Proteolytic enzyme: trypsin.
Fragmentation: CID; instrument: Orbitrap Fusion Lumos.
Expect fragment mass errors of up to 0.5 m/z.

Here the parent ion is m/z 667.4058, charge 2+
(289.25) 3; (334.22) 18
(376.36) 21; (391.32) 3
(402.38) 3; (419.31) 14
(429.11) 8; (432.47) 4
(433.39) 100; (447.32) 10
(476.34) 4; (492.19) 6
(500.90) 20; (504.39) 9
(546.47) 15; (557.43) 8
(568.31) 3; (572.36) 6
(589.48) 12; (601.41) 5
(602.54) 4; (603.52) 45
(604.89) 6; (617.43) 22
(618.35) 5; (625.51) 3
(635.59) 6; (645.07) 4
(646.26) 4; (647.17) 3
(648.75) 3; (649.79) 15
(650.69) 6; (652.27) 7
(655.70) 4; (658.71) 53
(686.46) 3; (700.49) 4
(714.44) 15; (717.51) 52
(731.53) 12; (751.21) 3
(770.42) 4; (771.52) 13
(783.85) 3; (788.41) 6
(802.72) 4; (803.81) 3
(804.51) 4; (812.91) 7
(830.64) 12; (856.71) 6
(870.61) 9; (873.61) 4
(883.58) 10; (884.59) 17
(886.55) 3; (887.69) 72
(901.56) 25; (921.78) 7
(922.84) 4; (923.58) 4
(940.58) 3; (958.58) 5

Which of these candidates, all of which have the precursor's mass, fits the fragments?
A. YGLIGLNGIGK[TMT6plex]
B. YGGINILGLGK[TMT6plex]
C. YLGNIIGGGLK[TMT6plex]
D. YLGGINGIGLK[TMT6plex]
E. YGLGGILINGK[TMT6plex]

Choice A, YGLIGLNGIGK[TMT6plex]. b and y ions with a match: 17 for A, 11 for B, 9 for C, 10 for D and 9 for E.

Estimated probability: 99%
Fragment assignments: b3 = 334.22; y1 = 376.36; a4 = 419.31; y2 = 433.39; b4 = 447.32; a5 = 476.34; y8^2+ = 500.90; b5 = 504.39; y3 = 546.47; y9^2+ = 557.43; a6 = 589.48; y4 = 603.52; b6 = 617.43; b6 isotope = 618.35; precursor-H2O^2+ = 658.71; y5-NH3 = 700.49; b7-NH3 = 714.44; y5 = 717.51; b7 = 731.53; b8-H2O = 770.42; b8-NH3 = 771.52; b8 = 788.41; y6 = 830.64; y7-NH3 = 870.61; a9 = 873.61; b9-H2O = 883.58; b9-NH3 = 884.59; y7 = 887.69; b9 = 901.56; b10-H2O = 940.58; b10 = 958.58